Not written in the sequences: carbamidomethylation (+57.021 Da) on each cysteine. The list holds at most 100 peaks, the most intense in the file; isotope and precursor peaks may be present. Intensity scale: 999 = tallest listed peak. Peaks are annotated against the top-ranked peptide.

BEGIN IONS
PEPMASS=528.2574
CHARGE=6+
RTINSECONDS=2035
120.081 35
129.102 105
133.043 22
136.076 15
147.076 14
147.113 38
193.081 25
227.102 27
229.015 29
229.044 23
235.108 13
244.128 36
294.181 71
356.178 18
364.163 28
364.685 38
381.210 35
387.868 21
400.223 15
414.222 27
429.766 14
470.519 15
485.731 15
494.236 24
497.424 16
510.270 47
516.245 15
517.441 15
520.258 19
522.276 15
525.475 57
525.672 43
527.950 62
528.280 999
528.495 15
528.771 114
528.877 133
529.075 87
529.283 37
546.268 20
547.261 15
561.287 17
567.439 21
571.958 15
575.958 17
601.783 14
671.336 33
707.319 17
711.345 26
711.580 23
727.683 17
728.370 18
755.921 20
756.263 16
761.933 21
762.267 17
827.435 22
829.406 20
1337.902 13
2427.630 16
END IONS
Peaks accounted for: C(cam) immonium = 133.04, y2 = 193.08, b2-NH3 = 227.10, b2 = 244.13, b6-NH3++ = 356.18, b6++ = 364.69, b3 = 400.22, b7++ = 414.22, b8-NH3++ = 485.73, b8++ = 494.24, b10++ = 601.78, b6-NH3 = 711.35, b6 = 728.37, b7 = 827.44
Likeliest peptide: KDRVNDVCTNGQDLIKKNNHHEENISS (0.90)
Mass error: -1.8 ppm
Explained intensity: 12%
Bond coverage: 7 of 26
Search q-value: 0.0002
Protein's organism: Homo sapiens
Measured neutral mass: 3163.501 Da
Residues whose order the peaks leave open: K1-D2, V4-D6, T9-N10, G11-I25

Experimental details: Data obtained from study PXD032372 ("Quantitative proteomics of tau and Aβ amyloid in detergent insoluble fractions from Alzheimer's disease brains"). Sampled organism(s): Homo sapiens. Sample conditions: material: frontal cortex; clinical group: Alzheimer's disease. Digestion of the proteins employed Lys-N. MS2 spectra: HCD, acquired on Orbitrap Eclipse.